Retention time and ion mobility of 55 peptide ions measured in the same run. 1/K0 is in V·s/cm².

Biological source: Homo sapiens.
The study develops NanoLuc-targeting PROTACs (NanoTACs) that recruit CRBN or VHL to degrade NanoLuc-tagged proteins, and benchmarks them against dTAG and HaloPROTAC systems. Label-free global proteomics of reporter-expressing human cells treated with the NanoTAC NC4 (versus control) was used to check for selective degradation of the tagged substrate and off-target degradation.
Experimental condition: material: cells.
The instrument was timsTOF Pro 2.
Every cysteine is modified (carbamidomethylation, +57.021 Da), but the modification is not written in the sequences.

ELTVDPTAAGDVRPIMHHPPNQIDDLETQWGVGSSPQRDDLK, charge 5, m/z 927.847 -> 1/K0 1.075, RT 90.7 min
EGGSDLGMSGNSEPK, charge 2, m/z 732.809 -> 1/K0 0.974, RT 41.0 min
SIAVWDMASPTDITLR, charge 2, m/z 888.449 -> 1/K0 1.081, RT 100.7 min
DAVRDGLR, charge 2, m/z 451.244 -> 1/K0 0.780, RT 15.0 min
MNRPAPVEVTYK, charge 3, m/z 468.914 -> 1/K0 0.719, RT 45.7 min
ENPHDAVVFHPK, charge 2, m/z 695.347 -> 1/K0 0.971, RT 37.4 min
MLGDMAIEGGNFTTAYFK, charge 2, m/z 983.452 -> 1/K0 1.153, RT 100.1 min
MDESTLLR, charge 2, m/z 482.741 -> 1/K0 0.808, RT 55.6 min
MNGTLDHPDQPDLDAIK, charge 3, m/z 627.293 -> 1/K0 0.825, RT 65.5 min
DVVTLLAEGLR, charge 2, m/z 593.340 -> 1/K0 0.925, RT 102.6 min
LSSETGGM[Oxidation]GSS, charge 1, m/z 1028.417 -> 1/K0 1.381, RT 37.5 min
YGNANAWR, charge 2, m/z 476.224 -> 1/K0 0.806, RT 37.4 min
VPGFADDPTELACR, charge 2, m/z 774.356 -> 1/K0 1.009, RT 76.1 min
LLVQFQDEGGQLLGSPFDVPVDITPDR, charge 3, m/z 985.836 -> 1/K0 1.018, RT 111.1 min
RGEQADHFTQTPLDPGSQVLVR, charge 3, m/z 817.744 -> 1/K0 0.919, RT 69.7 min
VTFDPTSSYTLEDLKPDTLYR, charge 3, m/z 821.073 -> 1/K0 0.979, RT 96.0 min
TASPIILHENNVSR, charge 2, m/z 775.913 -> 1/K0 1.010, RT 48.2 min
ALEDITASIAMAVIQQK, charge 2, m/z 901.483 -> 1/K0 1.198, RT 109.0 min
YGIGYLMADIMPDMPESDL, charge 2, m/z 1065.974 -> 1/K0 1.202, RT 117.9 min
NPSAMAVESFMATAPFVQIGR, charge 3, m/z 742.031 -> 1/K0 0.993, RT 108.7 min
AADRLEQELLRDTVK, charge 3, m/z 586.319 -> 1/K0 0.845, RT 70.8 min
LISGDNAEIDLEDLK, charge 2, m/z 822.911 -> 1/K0 1.051, RT 87.9 min
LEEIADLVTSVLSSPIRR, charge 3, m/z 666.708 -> 1/K0 0.958, RT 109.1 min
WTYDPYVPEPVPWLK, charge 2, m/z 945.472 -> 1/K0 1.120, RT 105.8 min
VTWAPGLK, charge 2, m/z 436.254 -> 1/K0 0.791, RT 49.5 min
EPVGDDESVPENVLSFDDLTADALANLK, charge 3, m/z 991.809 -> 1/K0 1.128, RT 114.5 min
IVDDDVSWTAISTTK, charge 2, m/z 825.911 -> 1/K0 1.040, RT 81.1 min
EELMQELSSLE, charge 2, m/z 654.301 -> 1/K0 0.913, RT 103.1 min
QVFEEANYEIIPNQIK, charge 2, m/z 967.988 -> 1/K0 1.123, RT 90.1 min
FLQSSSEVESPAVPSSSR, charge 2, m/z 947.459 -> 1/K0 1.094, RT 62.3 min
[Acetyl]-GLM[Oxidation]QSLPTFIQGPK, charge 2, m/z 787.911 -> 1/K0 0.999, RT 53.1 min
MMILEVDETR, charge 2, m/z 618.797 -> 1/K0 0.900, RT 75.1 min
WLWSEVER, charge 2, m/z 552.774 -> 1/K0 0.887, RT 84.6 min
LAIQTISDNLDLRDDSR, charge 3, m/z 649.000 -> 1/K0 0.881, RT 83.6 min
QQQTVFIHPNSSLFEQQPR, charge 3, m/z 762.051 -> 1/K0 0.968, RT 77.2 min
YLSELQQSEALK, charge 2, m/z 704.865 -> 1/K0 0.978, RT 63.3 min
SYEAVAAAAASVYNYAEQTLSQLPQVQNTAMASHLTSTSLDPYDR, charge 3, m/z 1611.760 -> 1/K0 1.329, RT 118.0 min
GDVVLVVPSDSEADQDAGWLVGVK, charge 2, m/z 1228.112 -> 1/K0 1.266, RT 103.2 min
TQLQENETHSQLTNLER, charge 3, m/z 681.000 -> 1/K0 0.850, RT 52.0 min
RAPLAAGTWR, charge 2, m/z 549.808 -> 1/K0 0.859, RT 42.0 min
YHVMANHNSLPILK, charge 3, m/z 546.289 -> 1/K0 0.845, RT 57.6 min
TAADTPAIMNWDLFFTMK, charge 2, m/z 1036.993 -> 1/K0 1.139, RT 113.9 min
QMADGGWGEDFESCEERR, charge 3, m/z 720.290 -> 1/K0 0.905, RT 66.7 min
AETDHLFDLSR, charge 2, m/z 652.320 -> 1/K0 0.939, RT 65.7 min
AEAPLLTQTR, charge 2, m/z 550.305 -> 1/K0 0.861, RT 47.9 min
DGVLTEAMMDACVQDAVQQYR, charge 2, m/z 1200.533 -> 1/K0 1.252, RT 102.2 min
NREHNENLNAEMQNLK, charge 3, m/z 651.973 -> 1/K0 0.842, RT 43.5 min
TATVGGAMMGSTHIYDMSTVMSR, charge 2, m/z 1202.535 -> 1/K0 1.371, RT 88.4 min
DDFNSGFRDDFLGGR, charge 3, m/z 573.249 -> 1/K0 0.797, RT 85.0 min
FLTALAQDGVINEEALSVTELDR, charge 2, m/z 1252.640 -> 1/K0 1.309, RT 106.5 min
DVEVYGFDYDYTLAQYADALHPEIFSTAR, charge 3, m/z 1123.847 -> 1/K0 1.089, RT 112.8 min
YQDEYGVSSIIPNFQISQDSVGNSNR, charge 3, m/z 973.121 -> 1/K0 0.994, RT 100.8 min
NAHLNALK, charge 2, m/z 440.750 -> 1/K0 0.791, RT 12.9 min
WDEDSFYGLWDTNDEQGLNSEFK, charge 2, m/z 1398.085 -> 1/K0 1.317, RT 108.0 min
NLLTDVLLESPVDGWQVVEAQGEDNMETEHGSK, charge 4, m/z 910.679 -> 1/K0 1.047, RT 112.1 min